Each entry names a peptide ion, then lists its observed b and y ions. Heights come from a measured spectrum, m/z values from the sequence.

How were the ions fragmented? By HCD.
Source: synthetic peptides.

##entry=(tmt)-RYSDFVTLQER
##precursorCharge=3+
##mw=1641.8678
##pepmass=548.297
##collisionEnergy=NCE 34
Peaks
(175.119) 21 = y1
(193.639) 4 = b1++
(304.162) 2 = y2
(318.687) 2 = b3++
(323.680) 2 = y5++
(376.200) 100 = b4++
(386.271) 1 = b1
(432.220) 9 = y3
(449.735) 11 = b5++
(499.269) 8 = b6++
(545.304) 12 = y4
(549.793) 14 = b7++
(606.335) 7 = b8++
(646.352) 30 = y5
(670.364) 5 = b9++
(734.885) 4 = b10++
(745.420) 12 = y6
(751.394) 4 = b4
(892.489) 22 = y7
(898.462) 4 = b5
(997.530) 1 = b6
END

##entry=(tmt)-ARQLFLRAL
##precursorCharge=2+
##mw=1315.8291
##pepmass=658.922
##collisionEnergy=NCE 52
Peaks
(132.102) 43 = y1
(203.139) 20 = y2
(301.207) 80 = b1
(349.729) 29 = b4++
(359.240) 31 = y3
(423.263) 31 = b5++
(457.308) 100 = b2
(479.805) 17 = b6++
(585.367) 14 = b3
(619.393) 23 = y5
(698.451) 20 = b4
(845.519) 20 = b5
(958.604) 26 = b6
END

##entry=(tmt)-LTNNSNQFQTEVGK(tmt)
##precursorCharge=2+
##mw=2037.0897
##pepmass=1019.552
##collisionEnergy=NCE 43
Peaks
(343.254) 92 = b1
(376.276) 42 = y1
(433.297) 100 = y2
(444.302) 44 = b2
(532.366) 48 = y3
(558.345) 37 = b3
(661.408) 20 = y4
(672.388) 37 = b4
(759.420) 22 = b5
(762.456) 25 = y5
(873.463) 41 = b6
(890.514) 27 = y6
(1001.521) 24 = b7
(1037.583) 7 = y7
(1148.590) 11 = b8
(1165.641) 5 = y8
(1276.648) 6 = b9
END

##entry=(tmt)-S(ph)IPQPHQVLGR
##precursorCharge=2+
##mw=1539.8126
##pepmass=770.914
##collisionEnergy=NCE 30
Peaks
(175.119) 17 = y1
(232.140) 9 = y2
(355.209) 3 = y6++
(397.169) 39 = b1
(403.735) 4 = y7++
(444.293) 9 = y4
(485.241) 3 = b6++
(510.253) 6 = b2
(516.291) 12 = y9++
(549.271) 8 = b7++
(572.352) 7 = y5
(572.833) 2 = y10++
(709.410) 3 = y6
(735.364) 14 = b4
(806.463) 38 = y7
(934.522) 2 = y8
(1031.574) 100 = y9
(1144.659) 15 = y10
(1309.687) 2 = b9
END

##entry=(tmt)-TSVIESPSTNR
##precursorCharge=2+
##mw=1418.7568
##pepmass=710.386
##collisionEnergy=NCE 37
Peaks
(175.119) 80 = y1
(289.162) 8 = y2
(331.218) 52 = b1
(390.210) 5 = y3
(418.250) 49 = b2
(477.242) 4 = y4
(517.318) 80 = b3
(574.294) 33 = y5
(630.402) 65 = b4
(661.326) 97 = y6
(759.445) 100 = b5
(790.369) 39 = y7
(846.477) 79 = b6
(903.453) 48 = y8
(1002.521) 29 = y9
(1030.562) 11 = b8
(1089.553) 61 = y10
(1131.609) 6 = b9
(1245.652) 25 = b10
END

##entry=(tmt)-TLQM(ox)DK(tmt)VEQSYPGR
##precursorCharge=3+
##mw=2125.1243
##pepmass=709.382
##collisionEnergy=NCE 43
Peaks
(175.119) 79 = y1
(232.140) 7 = y2
(329.193) 79 = y3
(331.218) 100 = b1
(444.302) 64 = b2
(492.257) 23 = y4
(572.361) 44 = b3
(579.289) 20 = y5
(596.344) 5 = b6++
(645.878) 4 = b7++
(646.862) 54 = y9++
(704.375) 12 = y10++
(707.347) 32 = y6
(710.400) 3 = b8++
(719.396) 2 = b4
(774.429) 3 = b9++
(817.945) 2 = b10++
(834.423) 4 = b5
(836.390) 18 = y7
(935.458) 14 = y8
(1292.716) 3 = y9
END

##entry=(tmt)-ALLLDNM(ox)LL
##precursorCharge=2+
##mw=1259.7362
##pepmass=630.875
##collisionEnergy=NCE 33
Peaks
(132.102) 4 = y1
(245.186) 29 = y2
(301.207) 5 = b1
(392.221) 4 = y3
(414.291) 22 = b2
(527.375) 82 = b3
(640.460) 67 = b4
(755.486) 82 = b5
(869.529) 100 = b6
(1016.565) 40 = b7
END

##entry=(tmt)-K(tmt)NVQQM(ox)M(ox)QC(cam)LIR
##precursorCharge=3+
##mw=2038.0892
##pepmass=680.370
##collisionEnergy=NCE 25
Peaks
(175.119) 100 = y1
(400.773) 100 = b3++
(464.803) 100 = b4++
(528.832) 50 = b5++
END

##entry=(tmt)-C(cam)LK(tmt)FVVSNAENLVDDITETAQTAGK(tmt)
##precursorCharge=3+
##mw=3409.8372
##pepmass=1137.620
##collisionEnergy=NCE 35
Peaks
(376.276) 35 = y1
(433.297) 29 = y2
(504.334) 27 = y3
(553.843) 22 = b5++
(603.378) 24 = b6++
(605.382) 41 = y4
(646.894) 12 = b7++
(703.915) 24 = b8++
(733.441) 29 = y5
(739.434) 31 = b9++
(803.955) 53 = b10++
(804.478) 43 = y6
(860.976) 100 = b11++
(905.525) 39 = y7
(917.518) 59 = b12++
(967.053) 20 = b13++
(1024.566) 10 = b14++
(1034.568) 24 = y8
(1082.080) 45 = b15++
(1106.680) 16 = b5
(1135.616) 39 = y9
(1138.622) 18 = b16++
(1205.748) 16 = b6
(1248.700) 16 = y10
(1477.860) 12 = b9
(1478.754) 18 = y12
END

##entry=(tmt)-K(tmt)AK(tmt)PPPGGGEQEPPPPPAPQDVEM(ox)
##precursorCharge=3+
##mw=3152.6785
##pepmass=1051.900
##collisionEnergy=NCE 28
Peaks
(166.053) 9 = y1
(295.096) 20 = y2
(394.164) 5 = y3
(508.365) 8 = b3++
(509.191) 6 = y4
(587.428) 3 = b1
(658.465) 2 = b2
(710.966) 1 = b8++
(734.303) 69 = y6
(739.477) 2 = b9++
(803.998) 5 = b10++
(805.340) 2 = y7
(868.027) 12 = b11++
(902.392) 7 = y8
(932.548) 100 = b12++
(981.075) 48 = b13++
(999.445) 15 = y9
(1015.723) 17 = b3
(1029.601) 17 = b14++
(1078.128) 7 = b15++
(1096.498) 11 = y10
(1126.654) 3 = b16++
(1193.551) 5 = y11
(1210.699) 34 = b18++
(1290.604) 11 = y12
(1323.255) 2 = b20++
(1380.768) 1 = b21++
(1430.302) 1 = b22++
(1864.090) 4 = b12
END

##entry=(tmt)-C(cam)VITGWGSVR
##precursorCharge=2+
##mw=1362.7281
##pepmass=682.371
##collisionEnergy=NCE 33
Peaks
(175.119) 100 = y1
(274.187) 6 = y2
(390.201) 79 = b1
(418.241) 8 = y4
(489.269) 45 = b2
(602.353) 52 = b3
(661.342) 46 = y6
(703.401) 31 = b4
(760.422) 34 = b5
(762.389) 45 = y7
(875.473) 47 = y8
(946.502) 19 = b6
(974.542) 35 = y9
(1003.523) 19 = b7
(1090.555) 27 = b8
(1189.624) 13 = b9
END

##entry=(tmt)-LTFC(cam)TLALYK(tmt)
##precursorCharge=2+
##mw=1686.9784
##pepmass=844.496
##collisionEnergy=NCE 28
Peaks
(343.254) 100 = b1
(376.276) 84 = y1
(444.302) 51 = b2
(539.339) 77 = y2
(591.370) 31 = b3
(652.423) 40 = y3
(723.460) 43 = y4
(751.401) 19 = b4
(852.449) 19 = b5
(937.592) 16 = y6
(965.533) 19 = b6
(1036.570) 24 = b7
(1097.623) 12 = y7
(1149.654) 19 = b8
(1244.691) 10 = y8
(1312.717) 10 = b9
(1345.739) 18 = y9
END

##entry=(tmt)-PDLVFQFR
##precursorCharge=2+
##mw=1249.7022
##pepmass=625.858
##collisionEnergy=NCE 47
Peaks
(175.119) 52 = y1
(322.187) 14 = y2
(442.250) 100 = b2
(450.246) 7 = y3
(555.334) 75 = b3
(597.314) 12 = y4
(654.402) 55 = b4
(696.383) 7 = y5
(801.471) 14 = b5
(809.467) 45 = y6
(924.494) 6 = y7
(929.529) 3 = b6
END

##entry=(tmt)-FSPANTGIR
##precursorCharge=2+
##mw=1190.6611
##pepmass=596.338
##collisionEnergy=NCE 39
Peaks
(175.119) 100 = y1
(288.203) 6 = y2
(345.224) 11 = y3
(364.706) 3 = y7++
(377.239) 59 = b1
(446.272) 16 = y4
(464.271) 63 = b2
(560.315) 6 = y5
(561.323) 4 = b3
(631.352) 5 = y6
(632.361) 41 = b4
(728.405) 46 = y7
(746.403) 29 = b5
(815.437) 43 = y8
(847.451) 9 = b6
(904.473) 29 = b7
END